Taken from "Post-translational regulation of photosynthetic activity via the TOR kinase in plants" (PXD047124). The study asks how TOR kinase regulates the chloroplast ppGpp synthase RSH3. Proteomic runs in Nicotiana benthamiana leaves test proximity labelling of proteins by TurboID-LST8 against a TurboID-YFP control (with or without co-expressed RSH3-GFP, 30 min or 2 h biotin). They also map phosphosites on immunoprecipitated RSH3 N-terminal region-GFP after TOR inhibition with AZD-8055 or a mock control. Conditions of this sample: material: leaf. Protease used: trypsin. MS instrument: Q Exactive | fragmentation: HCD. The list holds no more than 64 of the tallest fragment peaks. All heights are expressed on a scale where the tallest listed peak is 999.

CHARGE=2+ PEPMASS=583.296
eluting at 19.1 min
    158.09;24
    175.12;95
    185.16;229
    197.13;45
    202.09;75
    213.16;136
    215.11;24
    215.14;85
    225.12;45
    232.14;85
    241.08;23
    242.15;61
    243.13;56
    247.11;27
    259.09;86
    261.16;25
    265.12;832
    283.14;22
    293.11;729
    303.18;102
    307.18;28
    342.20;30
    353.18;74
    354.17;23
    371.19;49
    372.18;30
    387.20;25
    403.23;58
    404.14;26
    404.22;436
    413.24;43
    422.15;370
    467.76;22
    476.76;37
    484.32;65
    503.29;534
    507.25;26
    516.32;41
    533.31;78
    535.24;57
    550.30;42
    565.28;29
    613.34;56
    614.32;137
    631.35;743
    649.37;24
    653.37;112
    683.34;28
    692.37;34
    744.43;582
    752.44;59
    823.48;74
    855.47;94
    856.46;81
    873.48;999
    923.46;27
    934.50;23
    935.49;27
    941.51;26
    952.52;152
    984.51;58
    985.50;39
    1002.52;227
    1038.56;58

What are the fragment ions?
175.12: y1
232.14: y2
303.18: y3
404.22: y4
503.29: y5
631.35: y6
744.43: y7
873.48: y8
1002.52: y9
293.11: b2
422.15: b3
535.24: b4
158.09: y1-NH3
215.11: y2-NH3
387.20: y4-NH3
613.34: y6-H2O
614.32: y6-NH3
307.18: y6-H2O²⁺
855.47: y8-H2O
856.46: y8-NH3
984.51: y9-H2O
985.50: y9-NH3
404.14: b3-H2O
265.12: a2
215.14: int EL-CO
225.12: int EL-H2O
241.08: int EE-H2O
242.15: int LQ
243.13: int EL
259.09: int EE
353.18: int ELQ-H2O
371.19: int ELQ
372.18: int EEL

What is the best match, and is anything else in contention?
YEELQVTAGR
Reliability: 99%
Probably mixed in: VLEAVHIAANK, 2+, precursor 582.84. Ions: b2 213.16, y2 261.16, b3 342.20, y4 403.23, b4 413.24, y5 516.32, y6 653.37, y7 752.44, y9 952.52